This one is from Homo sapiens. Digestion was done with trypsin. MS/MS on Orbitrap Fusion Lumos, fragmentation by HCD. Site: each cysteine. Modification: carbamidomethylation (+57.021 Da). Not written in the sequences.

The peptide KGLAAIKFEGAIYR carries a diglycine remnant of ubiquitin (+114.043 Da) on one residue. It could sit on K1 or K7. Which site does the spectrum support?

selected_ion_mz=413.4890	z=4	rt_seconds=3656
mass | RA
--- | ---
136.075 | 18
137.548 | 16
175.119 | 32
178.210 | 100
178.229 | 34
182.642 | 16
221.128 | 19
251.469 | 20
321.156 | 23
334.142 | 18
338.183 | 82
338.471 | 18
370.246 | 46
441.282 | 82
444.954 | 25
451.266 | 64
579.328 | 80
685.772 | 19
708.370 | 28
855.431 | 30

It sits on K7: KGLAAIK[GG]FEGAIYR. What is seen for b4 at 370.246 and b5 at 441.282 fits K7 and does not fit K1.

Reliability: 98%
Explained peaks:
136.075	imm. Y
175.119	y1
321.156	y2-NH3
334.142	int(FEG)
338.183	y2
370.246	b4
441.282	b5
451.266	y3
579.328	y5
708.370	y6
855.431	y7